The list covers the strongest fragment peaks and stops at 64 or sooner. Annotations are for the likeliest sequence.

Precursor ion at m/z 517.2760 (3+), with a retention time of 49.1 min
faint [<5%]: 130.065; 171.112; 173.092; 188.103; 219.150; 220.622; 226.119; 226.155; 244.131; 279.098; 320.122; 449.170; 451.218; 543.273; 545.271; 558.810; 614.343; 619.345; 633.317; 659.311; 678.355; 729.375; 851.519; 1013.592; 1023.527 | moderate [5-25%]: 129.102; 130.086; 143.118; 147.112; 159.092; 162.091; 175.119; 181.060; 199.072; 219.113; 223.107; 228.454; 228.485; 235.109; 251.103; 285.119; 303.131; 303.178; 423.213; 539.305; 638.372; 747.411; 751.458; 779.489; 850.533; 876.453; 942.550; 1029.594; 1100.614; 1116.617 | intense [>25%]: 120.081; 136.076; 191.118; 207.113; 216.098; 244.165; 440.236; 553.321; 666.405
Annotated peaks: y(1) +R (175.119), y(2) +Q (303.178), y(3) +H (440.236), y(3)++ (220.622), y(4) +I (553.321), y(5) +I (666.405), y(6) +L (779.489), y(7) +Y (942.550), y(8) +S (1029.594), y(9) +S (1116.617), y(9)++ (558.810), b(2) +AF (219.113), y(3)-NH3 (423.213), a(2) (191.118), int(SQ-CO) (188.103), int(FS-CO) (207.113), int(SQ) (216.098), int(SY-CO) (223.107), int(FS) (235.109), int(SY) (251.103), int(SQS-H2O) (285.119), int(SQS) (303.131), int(SSYL) (451.218), F immonium (120.081), Y immonium (136.076)
Putative IDs:
1) AFSQSSYLIIHQR (confidence 99%)
Intensity explained: 66%

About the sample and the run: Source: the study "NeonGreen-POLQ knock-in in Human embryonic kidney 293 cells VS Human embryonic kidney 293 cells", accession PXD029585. The analysed material came from Homo sapiens. Conditions of this sample: strain: HEK-293T; material: nuclear extract; extract: mNeonGreen-Trap immunoprecipitation. Proteins were proteolysed with trypsin. Mass spectrometer Orbitrap Exploris 480, fragmentation HCD.